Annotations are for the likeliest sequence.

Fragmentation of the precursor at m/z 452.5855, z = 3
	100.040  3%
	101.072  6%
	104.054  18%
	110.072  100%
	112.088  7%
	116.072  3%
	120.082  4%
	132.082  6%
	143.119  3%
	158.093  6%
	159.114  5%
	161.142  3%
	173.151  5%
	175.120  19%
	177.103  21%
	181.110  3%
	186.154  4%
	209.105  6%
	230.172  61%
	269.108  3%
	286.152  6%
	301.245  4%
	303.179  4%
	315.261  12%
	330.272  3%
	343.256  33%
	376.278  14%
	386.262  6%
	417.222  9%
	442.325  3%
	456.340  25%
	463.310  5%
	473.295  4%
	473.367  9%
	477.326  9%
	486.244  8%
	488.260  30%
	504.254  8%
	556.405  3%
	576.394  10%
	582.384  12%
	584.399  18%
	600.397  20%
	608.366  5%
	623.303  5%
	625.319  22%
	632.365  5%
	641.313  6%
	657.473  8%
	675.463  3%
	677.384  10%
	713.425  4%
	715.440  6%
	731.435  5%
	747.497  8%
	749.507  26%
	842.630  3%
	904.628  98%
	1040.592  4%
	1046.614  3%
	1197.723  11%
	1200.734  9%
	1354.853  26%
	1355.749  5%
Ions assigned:
y1 +R: 175.120
y2 +Q: 303.179
y3 +N: 417.222
y4 +A: 488.260
y5 +H: 625.319
b1 +(+229.16)-I: 343.256
b2 +L: 456.340
b3 +Q: 584.399
b4 +M(+15.99): 731.435
y1-NH3: 158.093
y2-NH3: 286.152
b4-H2O: 713.425
a1: 315.261
a3: 556.405
p: 1355.749
immonium Q: 101.072
immonium M: 104.054
immonium H: 110.072
immonium R-NH3: 112.088
cleaved tag: 230.172
ID: (+229.16)-ILQM(+15.99)HANQR (confident, 99%)
Mods: a TMT 6/10/11-plex tag on the N-terminus and oxidation on M4 | Formula: C54[13C]4H99N18[15N]O16S | Mass error: +0.3 ppm | Matched intensity: 48% | Backbone bonds with an ion: 8 of 8 | Protein's organism: Cupriavidus necator | Precursor neutral mass: 1354.735 Da | Stretches of unproven order: none

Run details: Taxon: Cupriavidus necator H16. Conditions of this sample: strain: H16; material: cells. The protein sample was treated with trypsin for digestion. Instrument for these spectra: Q Exactive. The peak lists were processed by MaxQuant, which moves fragments of known charge to their 1+ m/z.